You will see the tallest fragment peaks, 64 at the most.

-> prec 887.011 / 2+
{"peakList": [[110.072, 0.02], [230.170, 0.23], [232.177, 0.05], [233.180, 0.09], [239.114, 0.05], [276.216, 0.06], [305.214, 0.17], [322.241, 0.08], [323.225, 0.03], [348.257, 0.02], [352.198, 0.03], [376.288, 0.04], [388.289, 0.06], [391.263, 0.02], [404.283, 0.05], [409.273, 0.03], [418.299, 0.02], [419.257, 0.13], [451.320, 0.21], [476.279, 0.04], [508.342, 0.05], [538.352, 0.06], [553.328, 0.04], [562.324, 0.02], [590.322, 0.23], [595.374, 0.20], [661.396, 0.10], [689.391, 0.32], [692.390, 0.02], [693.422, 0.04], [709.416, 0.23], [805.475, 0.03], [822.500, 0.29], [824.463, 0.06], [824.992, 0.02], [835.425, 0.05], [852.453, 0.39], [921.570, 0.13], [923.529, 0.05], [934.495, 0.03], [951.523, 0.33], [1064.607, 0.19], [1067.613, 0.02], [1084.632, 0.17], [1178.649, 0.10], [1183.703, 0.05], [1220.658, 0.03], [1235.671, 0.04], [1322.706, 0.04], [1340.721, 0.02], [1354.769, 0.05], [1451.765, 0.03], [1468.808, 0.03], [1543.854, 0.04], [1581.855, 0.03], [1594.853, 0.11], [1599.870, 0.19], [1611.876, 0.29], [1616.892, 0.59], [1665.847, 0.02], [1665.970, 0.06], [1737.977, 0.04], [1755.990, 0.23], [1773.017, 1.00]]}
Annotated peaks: 451.32 (y1), 538.35 (y2), 595.37 (y3), 709.42 (y4), 822.50 (y5), 921.57 (y6), 1084.63 (y7), 1183.70 (y8), 1354.77 (y10), 419.26 (b1), 476.28 (b2), 590.32 (b3), 689.39 (b4), 852.45 (b5), 951.52 (b6), 1064.61 (b7), 1178.65 (b8), 1235.67 (b9), 1322.71 (b10), 692.39 (y4-NH3), 805.48 (y5-NH3), 1067.61 (y7-NH3), 835.43 (b5-NH3), 934.50 (b6-NH3), 391.26 (a1), 562.32 (a3), 661.40 (a4), 824.46 (a5), 923.53 (a6), 1773.02 (precursor), 305.21 (whole tag)
Putative peptide: [+304.2071]-NGNVYVLNGSK[+304.2071] [high, 99%]
Theoretical neutral mass: 1772.0078 Da
Backbone bonds with an ion: 10 of 10
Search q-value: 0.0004
Protein: Isobutyryl-CoA dehydrogenase, mitochondrial (ACAD8, A0A9F2NC77)
Protein positions: 175-185
Taxon: Python bivittatus
Observed mass: 1772.007 Da
Residues whose order the peaks leave open: none

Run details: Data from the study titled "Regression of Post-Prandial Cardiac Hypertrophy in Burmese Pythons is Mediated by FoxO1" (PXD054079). Taxon: Python bivittatus. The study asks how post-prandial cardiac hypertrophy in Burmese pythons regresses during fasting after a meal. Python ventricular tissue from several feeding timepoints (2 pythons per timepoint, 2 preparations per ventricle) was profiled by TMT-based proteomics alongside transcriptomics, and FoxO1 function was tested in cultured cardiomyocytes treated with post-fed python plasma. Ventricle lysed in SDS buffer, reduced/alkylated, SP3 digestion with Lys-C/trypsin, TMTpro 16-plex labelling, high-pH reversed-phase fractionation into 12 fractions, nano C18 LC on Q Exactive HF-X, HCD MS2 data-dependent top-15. Conditions of this sample: material: heart ventricle tissue; mixed: pooled feeding timepoints (TMT multiplex). Cleavage enzyme: trypsin. Instrument = Q Exactive HF-X. Fragment peaks have been charge-reduced to 1+ wherever their charge could be determined.